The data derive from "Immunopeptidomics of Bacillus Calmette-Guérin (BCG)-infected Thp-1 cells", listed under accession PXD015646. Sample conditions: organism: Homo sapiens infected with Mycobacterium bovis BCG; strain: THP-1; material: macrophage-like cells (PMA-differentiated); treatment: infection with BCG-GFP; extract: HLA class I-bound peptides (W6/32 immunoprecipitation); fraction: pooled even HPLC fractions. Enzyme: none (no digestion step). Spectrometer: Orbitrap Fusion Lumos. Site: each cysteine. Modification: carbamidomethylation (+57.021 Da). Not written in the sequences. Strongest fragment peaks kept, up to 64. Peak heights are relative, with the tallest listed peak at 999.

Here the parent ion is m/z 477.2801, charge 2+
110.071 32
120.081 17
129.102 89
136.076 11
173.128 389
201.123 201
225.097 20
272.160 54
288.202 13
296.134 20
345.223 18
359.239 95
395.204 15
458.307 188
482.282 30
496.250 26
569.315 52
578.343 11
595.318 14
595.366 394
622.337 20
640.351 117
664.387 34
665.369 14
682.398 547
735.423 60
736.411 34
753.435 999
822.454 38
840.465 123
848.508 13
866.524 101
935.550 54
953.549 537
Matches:
  SLASHVARL (0.99)
Modifications: none; Molecular formula: C41H72N14O12; Theoretical neutral mass: 952.5454 Da; Cleavages seen: 8 of 8; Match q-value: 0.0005; Measured neutral mass: 952.546 Da
Ion assignments: y7+ = 753.435, y6+ = 682.398, parent+ = 953.549, y5+ = 595.366, a2+ = 173.128, b2+ = 201.123, y4+ = 458.307, y8+ = 866.524, y3+ = 359.239, y7-H2O+ = 735.423, b3+ = 272.160, b8+ = 822.454, y7-NH3+ = 736.411, y6-H2O+ = 664.387, immonium H = 110.071, b5+ = 496.250, internal SH = 225.097, internal ASH = 296.134, internal ASHV = 395.204, y6-NH3+ = 665.369, b6+ = 595.318, y8-H2O+ = 848.508, y2+ = 288.202, y5-NH3+ = 578.343